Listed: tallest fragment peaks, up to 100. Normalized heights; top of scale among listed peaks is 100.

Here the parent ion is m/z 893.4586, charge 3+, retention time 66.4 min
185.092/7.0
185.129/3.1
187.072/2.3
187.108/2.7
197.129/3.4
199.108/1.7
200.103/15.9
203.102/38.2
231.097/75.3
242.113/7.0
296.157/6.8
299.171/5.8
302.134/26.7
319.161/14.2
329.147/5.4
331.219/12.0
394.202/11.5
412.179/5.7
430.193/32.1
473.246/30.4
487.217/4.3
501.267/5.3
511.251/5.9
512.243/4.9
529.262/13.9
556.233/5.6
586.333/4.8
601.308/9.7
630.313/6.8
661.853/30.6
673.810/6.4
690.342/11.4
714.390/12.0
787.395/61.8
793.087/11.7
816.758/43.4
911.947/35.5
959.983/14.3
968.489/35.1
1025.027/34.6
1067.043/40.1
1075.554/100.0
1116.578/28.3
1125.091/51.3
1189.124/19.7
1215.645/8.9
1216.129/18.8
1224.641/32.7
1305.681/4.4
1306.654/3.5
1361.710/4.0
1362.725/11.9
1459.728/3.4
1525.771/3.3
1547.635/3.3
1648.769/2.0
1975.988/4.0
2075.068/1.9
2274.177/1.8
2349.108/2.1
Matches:
1. TEAQVTLLAEQGDRLYGLEMERR [0.90]
Modified residues: none | Chemical formula: C113H188N34O39S | Bond coverage: 10 of 22 | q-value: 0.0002 | Precursor neutral mass: 2677.354 Da | Order not shown by the fragments: T1-E2, A9-D13, R14-E19, M20-E21
Peak identities: 331.219: y2; 296.157: y4²⁺; 661.853: y10²⁺; 911.947: y15²⁺; 968.489: y16²⁺; 1025.027: y17²⁺; 1075.554: y18²⁺; 1125.091: y19²⁺; 1189.124: y20²⁺; 1224.641: y21²⁺; 816.758: y21³⁺; 231.097: b2; 302.134: b3; 430.193: b4; 529.262: b5; 630.313: b6; 1305.681: y10-NH3; 959.983: y16-NH3²⁺; 1067.043: y18-NH3²⁺; 1116.578: y19-NH3²⁺; 1216.129: y21-NH3²⁺; 412.179: b4-H2O; 511.251: b5-H2O; 203.102: a2; 501.267: a5; 185.129: LA internal; 200.103: AQ internal; 299.171: AQV internal; 329.147: EAQ internal

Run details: The sample under study is from Mus musculus. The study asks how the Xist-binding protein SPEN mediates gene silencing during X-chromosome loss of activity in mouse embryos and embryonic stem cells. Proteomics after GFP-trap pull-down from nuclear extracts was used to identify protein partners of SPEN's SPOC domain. Sample details: material: nuclear extract; extract: GFP-trap immunoprecipitate. The sample was digested using trypsin. The mass spectrometer used was Q Exactive HF-X, with HCD as the fragmentation method.